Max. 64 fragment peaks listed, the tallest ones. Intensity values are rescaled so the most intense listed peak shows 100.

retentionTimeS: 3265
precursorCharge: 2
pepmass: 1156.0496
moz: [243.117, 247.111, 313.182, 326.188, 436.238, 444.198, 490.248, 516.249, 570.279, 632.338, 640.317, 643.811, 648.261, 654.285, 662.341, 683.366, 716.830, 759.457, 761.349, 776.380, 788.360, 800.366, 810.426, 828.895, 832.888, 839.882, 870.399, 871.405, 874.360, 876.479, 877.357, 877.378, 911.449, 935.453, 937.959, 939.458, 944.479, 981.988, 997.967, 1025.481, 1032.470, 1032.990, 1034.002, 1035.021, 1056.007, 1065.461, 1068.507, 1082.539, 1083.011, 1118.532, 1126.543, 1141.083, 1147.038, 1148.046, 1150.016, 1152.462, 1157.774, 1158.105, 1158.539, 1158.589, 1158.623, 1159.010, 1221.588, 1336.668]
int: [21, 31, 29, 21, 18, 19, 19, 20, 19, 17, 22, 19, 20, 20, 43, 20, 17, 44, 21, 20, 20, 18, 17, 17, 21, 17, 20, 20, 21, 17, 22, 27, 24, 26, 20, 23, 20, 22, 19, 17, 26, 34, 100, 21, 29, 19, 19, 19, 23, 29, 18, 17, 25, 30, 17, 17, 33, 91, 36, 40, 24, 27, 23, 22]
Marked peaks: 247.111 is y(2) +PM, 648.261 is y(6), 761.349 is y(7) +L, 1032.470 is y(10) +GVD, 935.453 is y(18)++, 313.182 is b(3) +IQA, 640.317 is b(12)++, 1336.668 is b(13) +G, 1032.990 is b(20)++, 1147.038 is p-H2O++
Peptide: IQAEHSESGQLVGVDLNTGEPM
Chance of being right: 35%
Neutral mass: 2310.085 Da

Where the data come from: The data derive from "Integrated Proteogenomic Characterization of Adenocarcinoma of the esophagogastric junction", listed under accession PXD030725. This sample is of Homo sapiens origin. Conditions of this sample: material: esophagogastric junction tissue. For digestion, trypsin was used. The instrument in this experiment was autoflex.